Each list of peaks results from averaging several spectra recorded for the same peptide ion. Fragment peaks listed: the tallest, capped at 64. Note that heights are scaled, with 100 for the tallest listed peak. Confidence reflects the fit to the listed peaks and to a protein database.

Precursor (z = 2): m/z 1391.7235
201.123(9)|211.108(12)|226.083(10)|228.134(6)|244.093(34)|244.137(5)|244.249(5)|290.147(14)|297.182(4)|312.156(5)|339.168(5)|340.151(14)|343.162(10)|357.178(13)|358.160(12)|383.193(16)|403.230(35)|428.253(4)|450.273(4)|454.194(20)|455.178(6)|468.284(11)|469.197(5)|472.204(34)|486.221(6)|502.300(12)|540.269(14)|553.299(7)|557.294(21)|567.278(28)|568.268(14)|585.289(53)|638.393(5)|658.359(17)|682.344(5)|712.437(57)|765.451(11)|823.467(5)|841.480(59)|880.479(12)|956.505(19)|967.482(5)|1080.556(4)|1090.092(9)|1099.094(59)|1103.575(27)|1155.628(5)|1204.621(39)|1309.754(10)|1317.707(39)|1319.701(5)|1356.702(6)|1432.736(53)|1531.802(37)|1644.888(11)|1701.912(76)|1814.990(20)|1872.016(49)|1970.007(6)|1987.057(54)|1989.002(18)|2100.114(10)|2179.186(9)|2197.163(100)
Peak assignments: 201.123 [a2], 211.108 [b2-H2O], 228.134 [internal-GIG], 290.147 [y2], 340.151 [b3-H2O], 343.162 [internal-N[+0.9840]GIG], 358.160 [b3], 383.193 [internal-PLN[+0.9840]G], 403.230 [y3], 455.178 [b4-H2O], 502.300 [y4], 553.299 [internal-PLN[+0.9840]GIG], 568.268 [b5-H2O], 712.437 [y6], 823.467 [y7-H2O], 841.480 [y7], 956.505 [y8], 1090.092 [y20-H2O²⁺], 1099.094 [y20²⁺], 1103.575 [y9], 1155.628 [y21²⁺], 1204.621 [y10], 1317.707 [y11], 1432.736 [y12], 1531.802 [y13], 1644.888 [y14], 1701.912 [y15], 1814.990 [y16], 1872.016 [y17], 1970.007 [y18-NH3], 1987.057 [y18], 2100.114 [y19], 2179.186 [y20-H2O], 2197.163 [y20]
Top candidate: EVEN[+0.9840]LPLN[+0.9840]GIGLVDLTFDEPLVLDR
P(correct): 99%
Lower-ranked matches: none close
PTMs: deamidation on N4 and deamidation on N8
Theoretical neutral mass: 2781.4324 Da
Matched intensity: 71%
From protein: Sulfate adenylyltransferase subunit 1 (cysN, P23845)
Protein positions: 384-408
Organism: Escherichia coli
Order not fixed by the main ion series: E1-E3, P20-L21, D24-R25

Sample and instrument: Origin (species): Escherichia coli. The experiment used HCD for fragmentation.